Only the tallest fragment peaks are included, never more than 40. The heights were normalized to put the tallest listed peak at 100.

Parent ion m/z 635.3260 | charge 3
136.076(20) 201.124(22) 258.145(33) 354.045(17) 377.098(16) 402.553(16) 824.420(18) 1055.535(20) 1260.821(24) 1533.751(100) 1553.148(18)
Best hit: SGLISLDYSIKDYSNTK
Confidence: low
Peak assignments:
y9	1055.535
y13	1533.751
b3	258.145
internal IS	201.124
immonium Y	136.076

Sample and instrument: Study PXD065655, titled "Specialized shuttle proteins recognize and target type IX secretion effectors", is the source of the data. Origin (species): Flavobacterium johnsoniae. Protease: trypsin. Data acquired on Q Exactive Plus. Note that fragments of known charge are reported as if singly charged.